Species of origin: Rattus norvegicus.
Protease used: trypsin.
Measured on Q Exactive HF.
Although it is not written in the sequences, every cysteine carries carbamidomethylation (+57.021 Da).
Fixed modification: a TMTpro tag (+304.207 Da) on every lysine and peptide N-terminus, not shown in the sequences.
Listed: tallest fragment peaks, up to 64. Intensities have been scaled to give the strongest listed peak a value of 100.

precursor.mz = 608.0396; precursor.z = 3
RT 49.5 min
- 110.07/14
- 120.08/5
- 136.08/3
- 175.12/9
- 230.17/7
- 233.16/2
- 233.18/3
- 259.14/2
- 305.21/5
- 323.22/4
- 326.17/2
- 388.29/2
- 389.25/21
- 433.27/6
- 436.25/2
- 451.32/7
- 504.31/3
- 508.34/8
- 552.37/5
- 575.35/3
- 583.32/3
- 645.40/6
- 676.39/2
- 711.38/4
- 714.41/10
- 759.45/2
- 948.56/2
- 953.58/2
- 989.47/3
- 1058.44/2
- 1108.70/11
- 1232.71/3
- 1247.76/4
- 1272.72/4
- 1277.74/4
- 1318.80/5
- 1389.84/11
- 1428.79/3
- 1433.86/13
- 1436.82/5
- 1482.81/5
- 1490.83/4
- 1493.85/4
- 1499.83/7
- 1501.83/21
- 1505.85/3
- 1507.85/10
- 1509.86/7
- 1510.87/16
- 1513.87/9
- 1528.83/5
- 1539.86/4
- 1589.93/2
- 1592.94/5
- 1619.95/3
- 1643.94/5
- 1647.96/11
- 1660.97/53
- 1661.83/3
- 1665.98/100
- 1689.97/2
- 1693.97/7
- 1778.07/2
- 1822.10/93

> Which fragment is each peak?
175.12 is y1 +R, 389.25 is y3 +LT, 714.41 is y6 +PLD, 1247.76 is y8 +TK, 1318.80 is y9 +A, 1389.84 is y10 +A, 433.27 is b1 +Q, 504.31 is b2 +A, 575.35 is b3 +A, 676.39 is b4 +T, 1108.70 is b5 +K, 1433.86 is b8 +PLD, 259.14 is y2-NH3, 1822.10 is precursor, 305.21 is cleaved tag

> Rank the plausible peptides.
QAATKPLDLTR (99%)

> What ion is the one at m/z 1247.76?
That's y8 at m/z 1247.76, in other words the last 8 residues (TKPLDLTR), charge 1+.

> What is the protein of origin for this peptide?
Reelin (Reln, P58751), residues 3318 to 3328.

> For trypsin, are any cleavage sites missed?
No.